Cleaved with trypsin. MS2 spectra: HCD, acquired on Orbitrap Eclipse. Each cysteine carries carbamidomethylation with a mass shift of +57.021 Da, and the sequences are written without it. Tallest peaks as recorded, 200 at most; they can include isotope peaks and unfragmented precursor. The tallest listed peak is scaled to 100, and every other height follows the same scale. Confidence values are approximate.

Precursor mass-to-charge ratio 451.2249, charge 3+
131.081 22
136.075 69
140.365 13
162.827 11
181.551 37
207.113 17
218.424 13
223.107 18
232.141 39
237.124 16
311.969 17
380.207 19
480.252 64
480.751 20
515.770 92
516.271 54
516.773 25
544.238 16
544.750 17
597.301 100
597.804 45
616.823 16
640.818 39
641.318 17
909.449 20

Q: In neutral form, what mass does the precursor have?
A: With 1.00728 as the proton mass, (m/z − 1.00728) × 3 = 1350.653 Da.

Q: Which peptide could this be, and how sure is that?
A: {"ASYAAEERIEGR": 0.99}

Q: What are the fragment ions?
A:
y10^2: 597.30
y9^2: 515.77
immonium Y: 136.08
y8^2: 480.25
y9^2 M+1: 516.27
y10^2 M+1: 597.80
y11^2: 640.82
y2: 232.14
y9^2 M+2: 516.77
a2: 131.08
y8^2 M+1: 480.75
y6^2: 380.21
y11^2 M+1: 641.32

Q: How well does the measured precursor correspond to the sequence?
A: From the calculated m/z, 451.2249, an error of +0.1 ppm follows.

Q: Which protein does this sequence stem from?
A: Vacuolar protein sorting-associated protein 16 homolog (VPS16, Q9H269), residues 636 to 647.

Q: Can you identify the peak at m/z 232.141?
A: m/z 232.141 is assigned as y2, that is, the last 2 residues (GR), charge 1+.